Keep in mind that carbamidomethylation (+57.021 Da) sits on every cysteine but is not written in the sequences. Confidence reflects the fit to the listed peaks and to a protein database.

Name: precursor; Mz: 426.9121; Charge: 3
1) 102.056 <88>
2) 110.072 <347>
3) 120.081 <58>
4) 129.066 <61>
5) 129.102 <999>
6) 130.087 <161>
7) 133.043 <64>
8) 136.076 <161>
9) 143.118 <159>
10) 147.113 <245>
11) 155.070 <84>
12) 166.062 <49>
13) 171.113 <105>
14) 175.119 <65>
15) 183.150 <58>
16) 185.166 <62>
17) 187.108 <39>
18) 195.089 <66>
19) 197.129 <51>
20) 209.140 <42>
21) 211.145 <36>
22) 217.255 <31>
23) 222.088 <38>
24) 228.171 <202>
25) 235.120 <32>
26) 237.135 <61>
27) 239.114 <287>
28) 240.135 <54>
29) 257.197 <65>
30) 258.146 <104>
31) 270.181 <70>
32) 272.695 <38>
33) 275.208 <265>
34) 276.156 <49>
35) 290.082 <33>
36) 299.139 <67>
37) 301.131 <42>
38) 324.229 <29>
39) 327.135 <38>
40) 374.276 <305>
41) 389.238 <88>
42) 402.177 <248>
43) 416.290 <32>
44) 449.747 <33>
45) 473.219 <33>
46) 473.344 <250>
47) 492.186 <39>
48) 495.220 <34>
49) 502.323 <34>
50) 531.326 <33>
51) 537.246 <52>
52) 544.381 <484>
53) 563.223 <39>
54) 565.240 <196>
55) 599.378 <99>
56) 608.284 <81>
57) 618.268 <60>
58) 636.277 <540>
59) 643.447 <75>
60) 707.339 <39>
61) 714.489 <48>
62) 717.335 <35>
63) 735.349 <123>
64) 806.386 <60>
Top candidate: THYYAVAVVKK
Conf.: confident, 99%
Modified residues: none
Formula: C61H95N15O15
Monoisotopic mass: 1277.7132 Da
Mass error: +1.0 ppm
Explained intensity: 77%
Backbone bonds with an ion: 9 of 10
Observed mass: 1277.714 Da
Order not shown by the fragments: T1-H2
Peak identities: 110.072 -> immonium H; 129.102 -> y1-18; 130.087 -> y1-17; 136.076 -> immonium Y; 143.118 -> int. AV-28; 147.113 -> y1; 171.113 -> int. AV; 228.171 -> int. VK; 239.114 -> b2; 257.197 -> y2-18; 270.181 -> int. VAV; 272.695 -> y5^2+; 275.208 -> y2; 299.139 -> int. YY-28; 301.131 -> int. HY; 327.135 -> int. YY; 374.276 -> y3; 402.177 -> b3; 473.344 -> y4; 537.246 -> a4; 544.381 -> y5; 565.240 -> b4; 608.284 -> a5; 618.268 -> b5-18; 636.277 -> b5; 643.447 -> y6; 714.489 -> y7; 717.335 -> b6-18; 735.349 -> b6; 806.386 -> b7

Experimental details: Organism(s): Homo sapiens. Sample conditions: material: wound fluid; clinical group: fingertip amputation wound; treatment: silicone finger cap. Protease: trypsin. Acquired on Q Exactive HF.